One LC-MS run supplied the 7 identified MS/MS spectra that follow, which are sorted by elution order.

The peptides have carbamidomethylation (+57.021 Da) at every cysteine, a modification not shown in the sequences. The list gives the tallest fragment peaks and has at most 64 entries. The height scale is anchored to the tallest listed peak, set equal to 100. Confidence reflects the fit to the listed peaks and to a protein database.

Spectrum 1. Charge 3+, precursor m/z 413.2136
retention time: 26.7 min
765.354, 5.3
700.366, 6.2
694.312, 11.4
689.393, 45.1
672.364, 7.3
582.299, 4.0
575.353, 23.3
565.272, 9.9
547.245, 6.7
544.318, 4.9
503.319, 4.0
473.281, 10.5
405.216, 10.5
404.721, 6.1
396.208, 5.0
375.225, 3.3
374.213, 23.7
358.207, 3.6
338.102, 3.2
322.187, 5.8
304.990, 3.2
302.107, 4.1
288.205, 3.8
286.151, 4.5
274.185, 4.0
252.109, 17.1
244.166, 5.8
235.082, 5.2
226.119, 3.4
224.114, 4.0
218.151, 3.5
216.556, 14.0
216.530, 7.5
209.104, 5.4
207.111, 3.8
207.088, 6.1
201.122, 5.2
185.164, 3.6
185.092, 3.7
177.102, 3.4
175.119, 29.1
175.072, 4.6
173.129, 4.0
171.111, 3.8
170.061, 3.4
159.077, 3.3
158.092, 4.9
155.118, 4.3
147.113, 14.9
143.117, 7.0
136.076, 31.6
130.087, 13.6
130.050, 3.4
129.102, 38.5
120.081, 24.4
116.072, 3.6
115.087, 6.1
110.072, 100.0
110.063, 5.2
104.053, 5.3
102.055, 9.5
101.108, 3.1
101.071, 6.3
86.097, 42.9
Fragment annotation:
  147.113 y1 +K
  694.312 y5
  765.354 y6 +A
  129.102 b2^2+ +KK
  473.281 b4 +ES
  544.318 b5 +A
  130.087 y1-NH3
  116.072 y2-NH3^2+
  101.108 a1
  102.055 immonium E
  104.053 immonium M
Sequences that fit:
  KKESAWEMTK, 90%
Mods: none | Precursor error: +1.4 ppm | Bonds covered: 4 of 9 | Residues the ladder does not order: E3-S4, W6-T9

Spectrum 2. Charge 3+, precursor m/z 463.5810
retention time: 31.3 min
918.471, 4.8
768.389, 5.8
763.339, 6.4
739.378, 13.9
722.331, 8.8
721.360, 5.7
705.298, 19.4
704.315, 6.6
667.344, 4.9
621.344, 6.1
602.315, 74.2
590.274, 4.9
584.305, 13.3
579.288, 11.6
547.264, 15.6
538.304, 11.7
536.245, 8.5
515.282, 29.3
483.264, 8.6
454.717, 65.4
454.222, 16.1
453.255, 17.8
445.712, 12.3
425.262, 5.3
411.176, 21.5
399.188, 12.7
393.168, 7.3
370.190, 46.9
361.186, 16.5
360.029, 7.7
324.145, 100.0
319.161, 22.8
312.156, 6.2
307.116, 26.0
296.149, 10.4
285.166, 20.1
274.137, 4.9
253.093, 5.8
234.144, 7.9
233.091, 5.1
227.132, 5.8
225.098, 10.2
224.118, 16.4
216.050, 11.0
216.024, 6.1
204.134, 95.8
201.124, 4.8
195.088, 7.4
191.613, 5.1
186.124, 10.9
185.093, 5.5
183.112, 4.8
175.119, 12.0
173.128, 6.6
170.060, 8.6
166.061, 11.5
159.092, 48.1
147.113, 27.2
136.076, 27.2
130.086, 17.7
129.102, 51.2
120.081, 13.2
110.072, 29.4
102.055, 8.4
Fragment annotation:
  175.119 y1 +R
  538.304 y4 +TVY
  667.344 y5 +E
  768.389 y6 +T
  285.166 b2 +RQ
  191.613 b3^2+ +P
  453.255 b4 +A
  227.132 b4^2+
  621.344 b6 +PA
  918.471 y8-H2O
  425.262 a4
  102.055 immonium E
  136.076 immonium Y
Sequences that fit:
  RQPAPATETVYR, 90%
Mods: none | Precursor error: +0.3 ppm | Bonds covered: 7 of 11 | Residues the ladder does not order: R1-Q2, P5-A6, T9-Y11

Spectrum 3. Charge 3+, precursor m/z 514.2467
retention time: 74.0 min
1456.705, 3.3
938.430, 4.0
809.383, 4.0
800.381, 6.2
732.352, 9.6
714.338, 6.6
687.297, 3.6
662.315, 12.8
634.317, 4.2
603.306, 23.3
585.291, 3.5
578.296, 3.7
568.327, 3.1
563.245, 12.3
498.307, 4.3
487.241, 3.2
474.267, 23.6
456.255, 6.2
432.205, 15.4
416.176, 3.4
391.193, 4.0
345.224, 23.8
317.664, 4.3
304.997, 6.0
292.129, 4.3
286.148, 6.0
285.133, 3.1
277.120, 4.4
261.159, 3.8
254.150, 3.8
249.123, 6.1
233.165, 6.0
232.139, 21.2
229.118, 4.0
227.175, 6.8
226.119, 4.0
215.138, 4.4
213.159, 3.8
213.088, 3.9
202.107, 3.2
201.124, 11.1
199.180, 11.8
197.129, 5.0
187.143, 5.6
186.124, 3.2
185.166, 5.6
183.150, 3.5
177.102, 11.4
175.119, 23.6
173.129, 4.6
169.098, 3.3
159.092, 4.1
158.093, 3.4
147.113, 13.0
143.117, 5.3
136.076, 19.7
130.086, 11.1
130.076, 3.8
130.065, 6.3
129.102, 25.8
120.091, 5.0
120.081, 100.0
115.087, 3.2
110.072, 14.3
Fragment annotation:
  175.119 y1 +R
  232.139 y2 +G
  345.224 y3 +I
  474.267 y4 +E
  603.306 y5 +E
  732.352 y6 +E
  432.205 b3 +FFH
  563.245 b4 +M
  662.315 b5 +V
  809.383 b6 +F
  938.430 b7 +E
  158.093 y1-NH3
  456.255 y4-H2O
  585.291 y5-H2O
  714.338 y6-H2O
  634.317 a5
  249.123 int. FE-CO
  277.120 int. FE
  285.133 int. FH
  416.176 int. FHM
  110.072 immonium H
  120.081 immonium F
Sequences that fit:
  FFHMVFEEEIGR, 99%
Mods: none | Precursor error: +0.2 ppm | Bonds covered: 9 of 11 | Residues the ladder does not order: F1-H3

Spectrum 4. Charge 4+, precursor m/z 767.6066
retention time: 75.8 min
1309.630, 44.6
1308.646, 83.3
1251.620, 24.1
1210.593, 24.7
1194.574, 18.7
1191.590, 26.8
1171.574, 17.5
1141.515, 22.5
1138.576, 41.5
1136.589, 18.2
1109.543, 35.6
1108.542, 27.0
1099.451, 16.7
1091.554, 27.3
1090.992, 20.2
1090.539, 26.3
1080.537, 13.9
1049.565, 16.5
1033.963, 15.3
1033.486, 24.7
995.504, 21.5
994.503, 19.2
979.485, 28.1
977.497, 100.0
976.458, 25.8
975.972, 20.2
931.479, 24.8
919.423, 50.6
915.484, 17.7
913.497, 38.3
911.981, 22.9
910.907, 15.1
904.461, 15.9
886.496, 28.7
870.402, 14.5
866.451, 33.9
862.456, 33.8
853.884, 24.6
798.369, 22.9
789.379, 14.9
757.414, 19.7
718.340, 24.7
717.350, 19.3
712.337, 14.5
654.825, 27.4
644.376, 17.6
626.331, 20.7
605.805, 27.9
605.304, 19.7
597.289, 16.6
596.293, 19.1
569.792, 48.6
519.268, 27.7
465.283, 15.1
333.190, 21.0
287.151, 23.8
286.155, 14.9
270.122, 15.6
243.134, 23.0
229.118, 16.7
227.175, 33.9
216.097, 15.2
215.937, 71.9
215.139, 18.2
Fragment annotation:
  333.190 y3 +ASR
  519.268 y4 +W
  866.451 y7 +PLH
  1308.646 y11
  654.825 y11^2+
  712.337 y12^2+ +D
  798.369 y14^2+ +GD
  919.423 y16^2+ +NQ
  975.972 y17^2+ +L
  1033.486 y18^2+ +D
  789.379 y14-H2O^2+
  853.884 y15-NH3^2+
  910.907 y16-NH3^2+
  870.402 b7-H2O
  1099.451 b9-H2O
  287.151 a2
Sequences that fit:
  QWLEETTNDLNQGDDHGFTPLHWASR, 90%
Mods: none | Precursor error: +3.8 ppm | Bonds covered: 9 of 25 | Residues the ladder does not order: Q1-N8, N11-Q12, G13-D14, H16-T19, P20-H22, A24-R26
Likely also present: LLGDSYELELLNR (2+, m/z 767.91): b2 227.175, y5 644.376, y7 886.496, y8 1049.565, y9 1136.589, y10 1251.620

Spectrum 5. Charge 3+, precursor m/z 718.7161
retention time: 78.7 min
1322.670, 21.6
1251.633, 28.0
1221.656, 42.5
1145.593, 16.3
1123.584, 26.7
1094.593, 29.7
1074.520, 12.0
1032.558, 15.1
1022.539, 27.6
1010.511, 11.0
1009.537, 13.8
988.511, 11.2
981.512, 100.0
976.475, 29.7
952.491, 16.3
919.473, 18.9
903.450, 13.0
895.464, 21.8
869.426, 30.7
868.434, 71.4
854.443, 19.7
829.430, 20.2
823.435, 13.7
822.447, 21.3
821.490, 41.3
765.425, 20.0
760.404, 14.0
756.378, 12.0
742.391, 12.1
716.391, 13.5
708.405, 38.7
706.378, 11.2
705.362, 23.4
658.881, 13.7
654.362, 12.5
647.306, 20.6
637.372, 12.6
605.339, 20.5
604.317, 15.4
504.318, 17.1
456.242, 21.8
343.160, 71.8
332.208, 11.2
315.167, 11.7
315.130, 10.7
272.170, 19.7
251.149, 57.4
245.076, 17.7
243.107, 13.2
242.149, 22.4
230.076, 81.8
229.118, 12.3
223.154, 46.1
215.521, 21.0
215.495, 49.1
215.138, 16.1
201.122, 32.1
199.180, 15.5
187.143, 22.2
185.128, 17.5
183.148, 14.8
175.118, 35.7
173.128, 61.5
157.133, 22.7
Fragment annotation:
  175.118 y1 +R
  605.339 y5
  742.391 y6 +H
  829.430 y7 +S
  952.491 y17^2+
  251.149 b2 +HL
  756.378 b7
  1221.656 y11-CH4SO
  332.208 b3-H2O
  981.512 b18-H2O^2+
  223.154 a2
  315.167 int. NIS
Sequences that fit:
  HLVAGFMLTQNISHGLM(ox)LR, 90%
Mods: oxidation on M17 | Precursor error: +1.2 ppm | Bonds covered: 6 of 18 | Residues the ladder does not order: H1-L2, V3-M7, L8-I12, G15-L18
Likely also present: LAGADIETYLLEK (2+, m/z 718.39): b2 185.128, b3 242.149, y9 1123.584, y11 1251.633, y12 1322.670

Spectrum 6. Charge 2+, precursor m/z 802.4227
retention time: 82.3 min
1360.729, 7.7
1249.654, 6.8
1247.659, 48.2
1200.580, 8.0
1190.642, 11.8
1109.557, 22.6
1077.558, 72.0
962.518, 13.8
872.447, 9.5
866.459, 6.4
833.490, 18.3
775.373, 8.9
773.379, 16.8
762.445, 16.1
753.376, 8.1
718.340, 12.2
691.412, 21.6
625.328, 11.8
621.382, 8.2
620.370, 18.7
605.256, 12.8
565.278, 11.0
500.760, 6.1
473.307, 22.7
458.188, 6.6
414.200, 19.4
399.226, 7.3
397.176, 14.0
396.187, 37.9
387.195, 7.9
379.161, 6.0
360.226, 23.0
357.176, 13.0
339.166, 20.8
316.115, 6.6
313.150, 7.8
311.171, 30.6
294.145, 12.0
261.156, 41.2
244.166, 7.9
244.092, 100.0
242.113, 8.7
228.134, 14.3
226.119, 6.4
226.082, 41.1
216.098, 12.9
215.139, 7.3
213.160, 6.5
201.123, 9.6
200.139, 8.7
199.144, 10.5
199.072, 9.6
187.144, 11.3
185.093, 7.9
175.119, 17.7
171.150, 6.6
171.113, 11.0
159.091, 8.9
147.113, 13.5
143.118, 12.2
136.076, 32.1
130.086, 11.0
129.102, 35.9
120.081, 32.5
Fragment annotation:
  147.113 y1 +K
  261.156 y2 +N
  360.226 y3 +V
  473.307 y4 +L
  620.370 y5 +F
  691.412 y6 +A
  762.445 y7 +A
  833.490 y8 +A
  962.518 y9 +E
  1077.558 y10 +D
  1190.642 y11 +I
  1247.659 y12 +G
  1360.729 y13 +I
  244.092 b2 +EN
  357.176 b3 +I
  414.200 b4 +G
  129.102 y1-H2O
  130.086 y1-NH3
  226.082 b2-H2O
  339.166 b3-H2O
  396.187 b4-H2O
  397.176 b4-NH3
  216.098 a2
  143.118 int. IG-CO
  171.113 int. IG
  200.139 int. NI-CO
  213.160 int. LV
  228.134 int. NI
  316.115 int. DEA
  399.226 int. IGID
  120.081 immonium F
Sequences that fit:
  ENIGIDEAAAFLVNK, 99%
Mods: none | Precursor error: +3.4 ppm | Bonds covered: 13 of 14 | Residues the ladder does not order: E1-N2

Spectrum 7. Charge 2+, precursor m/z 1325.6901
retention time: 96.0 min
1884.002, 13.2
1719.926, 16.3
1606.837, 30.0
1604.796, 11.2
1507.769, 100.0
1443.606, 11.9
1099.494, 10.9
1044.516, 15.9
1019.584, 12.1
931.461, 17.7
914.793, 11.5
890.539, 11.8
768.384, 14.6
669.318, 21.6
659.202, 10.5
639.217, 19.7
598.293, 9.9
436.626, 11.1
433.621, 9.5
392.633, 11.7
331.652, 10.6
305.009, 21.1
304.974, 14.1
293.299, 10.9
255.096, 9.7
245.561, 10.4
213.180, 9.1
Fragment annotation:
  890.539 y8
  1019.584 y9 +E
  1507.769 y13
  1606.837 y14 +V
  1719.926 y15 +L
  598.293 b6
  768.384 b8 +GL
  931.461 b9 +Y
  1044.516 b10 +L
Sequences that fit:
  NPGESLGLYLVPFEDEPLTGLYVK, 90%
Mods: none | Precursor error: +3.0 ppm | Bonds covered: 7 of 23 | Residues the ladder does not order: N1-L6, G7-L8, P12-D15, P17-K24

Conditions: The sample was digested using trypsin. The spectra come from Q Exactive HF-X, and fragmentation was by HCD.